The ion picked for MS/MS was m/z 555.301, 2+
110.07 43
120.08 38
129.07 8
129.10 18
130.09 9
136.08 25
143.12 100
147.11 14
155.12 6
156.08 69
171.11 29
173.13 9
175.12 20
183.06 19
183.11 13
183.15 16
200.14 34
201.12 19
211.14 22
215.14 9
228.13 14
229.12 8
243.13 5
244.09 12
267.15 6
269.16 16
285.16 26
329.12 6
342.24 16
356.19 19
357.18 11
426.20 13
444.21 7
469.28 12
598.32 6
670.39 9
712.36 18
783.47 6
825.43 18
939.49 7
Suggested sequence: GININELSLH 0.99
Formula: C48H80N14O16; Calculated mass: 1108.5877 Da; Matched intensity: 64%; Backbone bonds with an ion: 8 of 9; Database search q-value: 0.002; Precursor neutral mass: 1108.587 Da; Order taken from the database: G1-I2
Assignments:
156.08 y1
269.16 y2
356.19 y3
469.28 y4
598.32 y5
712.36 y6
939.49 y8
171.11 b2
285.16 b3
267.15 b3-H2O
143.12 a2
173.13 int. LS-CO
183.11 int. LS-H2O
200.14 int. IN-CO
201.12 int. LS
215.14 int. EL-CO
228.13 int. IN
243.13 int. EL
244.09 int. NE
357.18 int. INE
444.21 int. NELS
110.07 immonium H

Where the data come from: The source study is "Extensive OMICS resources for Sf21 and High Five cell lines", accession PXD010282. Species listed for the study: Spodoptera frugiperda and Trichoplusia ni. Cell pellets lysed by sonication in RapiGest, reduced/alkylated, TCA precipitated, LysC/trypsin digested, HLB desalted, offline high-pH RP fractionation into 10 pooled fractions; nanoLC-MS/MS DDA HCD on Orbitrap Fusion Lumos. Sample details: strain: Sf21; material: cells; extract: tryptic peptides, high pH reversed-phase prefractionated; method: MaxQuant Andromeda peak list, HCD FTMS. Cleavage enzyme: trypsin. The software merged each recognised isotope cluster into one peak at charge 1.